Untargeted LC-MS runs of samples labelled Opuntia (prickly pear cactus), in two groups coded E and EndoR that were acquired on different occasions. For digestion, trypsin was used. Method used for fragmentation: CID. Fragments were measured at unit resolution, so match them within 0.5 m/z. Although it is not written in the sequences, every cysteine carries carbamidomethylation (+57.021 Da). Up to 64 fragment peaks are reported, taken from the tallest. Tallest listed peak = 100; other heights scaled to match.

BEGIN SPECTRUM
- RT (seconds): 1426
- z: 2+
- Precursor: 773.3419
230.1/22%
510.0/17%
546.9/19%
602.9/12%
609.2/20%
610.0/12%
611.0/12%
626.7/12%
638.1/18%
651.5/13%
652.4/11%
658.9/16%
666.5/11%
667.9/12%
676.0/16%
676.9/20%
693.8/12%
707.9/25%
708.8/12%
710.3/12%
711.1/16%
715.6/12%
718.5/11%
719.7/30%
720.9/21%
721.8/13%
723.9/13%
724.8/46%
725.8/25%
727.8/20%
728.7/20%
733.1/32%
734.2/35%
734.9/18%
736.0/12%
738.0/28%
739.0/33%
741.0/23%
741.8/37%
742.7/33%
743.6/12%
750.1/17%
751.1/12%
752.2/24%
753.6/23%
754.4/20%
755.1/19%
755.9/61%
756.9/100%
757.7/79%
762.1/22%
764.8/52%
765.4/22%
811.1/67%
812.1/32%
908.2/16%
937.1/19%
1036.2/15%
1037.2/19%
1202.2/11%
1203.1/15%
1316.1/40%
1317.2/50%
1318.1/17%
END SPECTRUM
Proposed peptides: unidentified